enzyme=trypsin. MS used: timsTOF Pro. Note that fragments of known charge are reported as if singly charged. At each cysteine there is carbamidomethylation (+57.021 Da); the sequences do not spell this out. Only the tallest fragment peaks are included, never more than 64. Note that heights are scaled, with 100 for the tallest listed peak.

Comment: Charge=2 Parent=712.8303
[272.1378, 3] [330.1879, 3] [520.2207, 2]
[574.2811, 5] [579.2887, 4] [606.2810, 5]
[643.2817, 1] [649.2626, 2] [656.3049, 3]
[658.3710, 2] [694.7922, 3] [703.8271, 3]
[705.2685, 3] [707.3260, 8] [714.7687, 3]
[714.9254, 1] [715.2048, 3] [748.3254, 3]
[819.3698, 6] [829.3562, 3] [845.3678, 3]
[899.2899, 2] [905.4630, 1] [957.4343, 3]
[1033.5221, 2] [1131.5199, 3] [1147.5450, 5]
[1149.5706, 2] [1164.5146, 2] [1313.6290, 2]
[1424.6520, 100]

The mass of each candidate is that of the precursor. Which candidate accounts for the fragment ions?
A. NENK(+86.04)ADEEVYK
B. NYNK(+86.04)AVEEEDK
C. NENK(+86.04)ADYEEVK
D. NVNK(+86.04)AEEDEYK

B fits best.

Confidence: 90%
Peak assignments:
y4	520.2207
y9++	574.2811
b4	606.2810
y5	649.2626
prec-H2O++	703.8271
y6	748.3254
y7	819.3698
y8	1033.5221
y9	1147.5450
prec	1424.6520